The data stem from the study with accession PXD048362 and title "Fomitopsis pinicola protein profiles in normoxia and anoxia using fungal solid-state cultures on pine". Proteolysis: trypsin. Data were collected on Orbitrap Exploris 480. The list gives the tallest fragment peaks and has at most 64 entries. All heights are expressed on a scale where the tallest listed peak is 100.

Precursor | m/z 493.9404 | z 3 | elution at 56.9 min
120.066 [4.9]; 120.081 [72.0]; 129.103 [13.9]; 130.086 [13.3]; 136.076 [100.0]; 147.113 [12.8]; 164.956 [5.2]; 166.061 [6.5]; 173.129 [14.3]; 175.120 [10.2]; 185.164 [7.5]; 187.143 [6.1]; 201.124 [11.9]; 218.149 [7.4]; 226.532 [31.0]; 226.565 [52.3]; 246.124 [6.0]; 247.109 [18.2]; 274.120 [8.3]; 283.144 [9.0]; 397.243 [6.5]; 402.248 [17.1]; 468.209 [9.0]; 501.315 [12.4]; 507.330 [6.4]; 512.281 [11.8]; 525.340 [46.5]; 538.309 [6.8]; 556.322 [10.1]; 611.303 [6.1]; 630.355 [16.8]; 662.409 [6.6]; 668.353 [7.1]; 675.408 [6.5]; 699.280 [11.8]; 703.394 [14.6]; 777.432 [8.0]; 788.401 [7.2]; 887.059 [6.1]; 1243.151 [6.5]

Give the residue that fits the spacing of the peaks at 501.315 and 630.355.
A gap of 129.040 fits glutamate (E), residue mass 129.043.

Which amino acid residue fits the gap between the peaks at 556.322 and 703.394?
The observed gap, 147.072, agrees with the residue mass of phenylalanine (F), 147.068.

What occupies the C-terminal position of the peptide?
Arginine (R)

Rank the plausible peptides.
RLQASFFEVVQR
Reliability: 0.99

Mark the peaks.
imm. F = 120.081; y1 = 175.120; y3 = 402.248; y4 = 501.315; b5-H2O = 538.309; b5 = 556.322; y5 = 630.355; b6 = 703.394; y6 = 777.432

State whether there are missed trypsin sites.
1 found, after R1.

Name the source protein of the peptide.
2-isopropylmalate synthase (DAEQUDRAFT_810038, A0A165S028, Daedalea quercina), residues 631 to 642 (shared; other genes: 1).

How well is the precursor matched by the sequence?
m/z (calc) = 493.9404; error = 0.0 ppm.

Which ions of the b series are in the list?
b5 and b6.